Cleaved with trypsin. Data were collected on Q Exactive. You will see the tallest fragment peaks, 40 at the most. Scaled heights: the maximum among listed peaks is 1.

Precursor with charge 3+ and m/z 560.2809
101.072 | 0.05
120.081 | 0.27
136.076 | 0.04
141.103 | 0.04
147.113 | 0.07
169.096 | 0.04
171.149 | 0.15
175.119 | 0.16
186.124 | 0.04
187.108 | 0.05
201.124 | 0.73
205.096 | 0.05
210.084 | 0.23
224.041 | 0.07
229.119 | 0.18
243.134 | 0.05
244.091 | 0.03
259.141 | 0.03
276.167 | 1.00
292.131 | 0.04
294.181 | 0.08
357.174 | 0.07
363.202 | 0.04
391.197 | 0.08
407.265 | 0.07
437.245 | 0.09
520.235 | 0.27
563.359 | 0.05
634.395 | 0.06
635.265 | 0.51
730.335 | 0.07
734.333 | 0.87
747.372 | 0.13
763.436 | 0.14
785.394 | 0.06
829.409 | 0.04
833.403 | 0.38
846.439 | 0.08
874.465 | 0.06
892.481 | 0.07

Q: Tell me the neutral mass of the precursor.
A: 1677.821 Da. Working: subtract the proton mass 1.00728 from the m/z, then multiply by 3.

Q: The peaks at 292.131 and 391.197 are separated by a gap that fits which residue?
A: The gap is 99.066, which matches valine (V), residue mass 99.068.

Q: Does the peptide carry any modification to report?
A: No, none to report.

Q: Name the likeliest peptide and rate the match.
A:
  FGSVLENVVVDEDTR | near certain, 99%

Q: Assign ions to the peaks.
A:
175.12: y1 +R
276.17: y2 +T
520.24: y4 +ED
635.27: y5 +D
734.33: y6 +V
833.40: y7 +V
205.10: b2 +FG
292.13: b3 +S
391.20: b4 +V
747.37: b7 +LEN
846.44: b8 +V
259.14: y2-NH3
730.34: b7-NH3
829.41: b8-NH3
363.20: a4
169.10: internal SV-H2O
187.11: internal SV
243.13: internal LE
244.09: internal EN
120.08: imm(F)

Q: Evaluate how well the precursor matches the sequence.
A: Computed m/z 560.2809, giving -0.1 ppm error.

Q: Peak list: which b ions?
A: b2, b3, b4, b7 and b8.

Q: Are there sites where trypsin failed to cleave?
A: None.

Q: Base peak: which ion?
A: Ion y2 is the peak at m/z 276.167: the last 2 residues (TR), charge 1+.